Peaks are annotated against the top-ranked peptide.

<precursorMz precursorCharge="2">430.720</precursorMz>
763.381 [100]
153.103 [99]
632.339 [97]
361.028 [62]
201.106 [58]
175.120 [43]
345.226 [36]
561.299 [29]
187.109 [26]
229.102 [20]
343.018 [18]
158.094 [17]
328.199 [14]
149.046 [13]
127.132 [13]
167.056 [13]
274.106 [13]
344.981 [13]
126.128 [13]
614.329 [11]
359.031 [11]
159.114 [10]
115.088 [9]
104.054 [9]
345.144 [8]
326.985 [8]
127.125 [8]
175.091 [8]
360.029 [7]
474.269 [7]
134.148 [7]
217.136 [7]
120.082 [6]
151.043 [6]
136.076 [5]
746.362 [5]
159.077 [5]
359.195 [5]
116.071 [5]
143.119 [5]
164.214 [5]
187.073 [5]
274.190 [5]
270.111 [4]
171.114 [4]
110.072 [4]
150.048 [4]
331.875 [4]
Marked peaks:
m/z 175.120: y1
m/z 345.226: y3
m/z 474.269: y4
m/z 561.299: y5
m/z 632.339: y6
m/z 763.381: y7
m/z 229.102: b2
m/z 158.094: y1-NH3
m/z 328.199: y3-NH3
m/z 614.329: y6-H2O
m/z 201.106: a2
m/z 143.119: GL-CO internal
m/z 159.077: AS internal
m/z 171.114: GL internal
m/z 187.073: EG internal
m/z 274.106: SEG internal
m/z 345.144: ASEG internal
m/z 104.054: imm. M
Plausible peptides: {"PMASEGLR": 0.99}
Mods: none
Theoretical neutral mass: 859.4222 Da
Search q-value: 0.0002
Precursor neutral mass: 859.425 Da
Termini: one end was not made by the enzyme
Order taken from the database: G6-L7

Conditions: Organism(s): Mus musculus. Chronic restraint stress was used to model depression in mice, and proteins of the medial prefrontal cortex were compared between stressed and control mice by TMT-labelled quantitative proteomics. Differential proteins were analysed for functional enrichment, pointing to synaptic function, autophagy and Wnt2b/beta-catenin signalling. Experimental condition: material: medial prefrontal cortex. Proteolysis: trypsin. Analysis was carried out on Orbitrap Fusion Lumos.